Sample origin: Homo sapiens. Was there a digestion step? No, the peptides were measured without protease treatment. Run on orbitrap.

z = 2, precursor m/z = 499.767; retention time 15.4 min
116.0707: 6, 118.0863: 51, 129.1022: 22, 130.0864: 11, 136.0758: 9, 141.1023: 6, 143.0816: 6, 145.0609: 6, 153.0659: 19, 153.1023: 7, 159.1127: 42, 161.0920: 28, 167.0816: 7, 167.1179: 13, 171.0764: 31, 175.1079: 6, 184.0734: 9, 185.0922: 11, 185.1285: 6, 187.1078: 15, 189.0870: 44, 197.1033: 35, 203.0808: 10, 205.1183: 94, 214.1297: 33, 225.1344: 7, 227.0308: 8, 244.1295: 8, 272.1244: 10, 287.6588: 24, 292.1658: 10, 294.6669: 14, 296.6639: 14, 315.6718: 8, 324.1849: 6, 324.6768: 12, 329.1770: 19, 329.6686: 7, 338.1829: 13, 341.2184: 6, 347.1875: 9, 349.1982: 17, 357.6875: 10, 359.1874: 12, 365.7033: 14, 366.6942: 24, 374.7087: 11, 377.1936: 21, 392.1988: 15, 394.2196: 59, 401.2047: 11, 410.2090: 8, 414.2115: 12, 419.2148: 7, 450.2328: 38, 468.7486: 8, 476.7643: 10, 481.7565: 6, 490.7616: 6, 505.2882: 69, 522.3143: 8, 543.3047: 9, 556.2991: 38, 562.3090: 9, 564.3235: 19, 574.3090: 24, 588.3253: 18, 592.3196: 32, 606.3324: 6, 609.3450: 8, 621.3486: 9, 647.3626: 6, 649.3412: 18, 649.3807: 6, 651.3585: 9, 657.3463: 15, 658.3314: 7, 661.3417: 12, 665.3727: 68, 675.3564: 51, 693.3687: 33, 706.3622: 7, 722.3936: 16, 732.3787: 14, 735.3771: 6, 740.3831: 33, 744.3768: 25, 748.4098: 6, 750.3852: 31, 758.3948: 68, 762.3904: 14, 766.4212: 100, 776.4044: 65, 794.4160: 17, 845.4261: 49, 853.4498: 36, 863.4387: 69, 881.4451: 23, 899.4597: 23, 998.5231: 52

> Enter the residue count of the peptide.
Number of residues: 9.

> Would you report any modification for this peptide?
No reportable modification.

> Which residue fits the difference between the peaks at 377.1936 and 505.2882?
The difference is 128.0946, which corresponds to lysine (K), residue mass 128.0950.

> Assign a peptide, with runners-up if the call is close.
GRYKSTTSV
Conf.: near certain

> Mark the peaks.
ion	m/z
y1	118.0863
immonium Y	136.0758
y2-18	187.1078
b2-17	197.1033
y2	205.1183
b2	214.1297
b5-18^2	287.6588
b5^2	296.6639
b6-18^2	338.1829
b6^2	347.1875
a3	349.1982
b3	377.1936
prec-18^2	490.7616
b4	505.2882
a5	564.3235
b5-18	574.3090
b5	592.3196
a6	665.3727
b6-18	675.3564
b6	693.3687
a7	766.4212
b7-18	776.4044
b7	794.4160
a8	853.4498
b8-18	863.4387
b8	881.4451
prec	998.5231

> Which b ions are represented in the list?
b2, b3, b4, b5, b6, b7 and b8.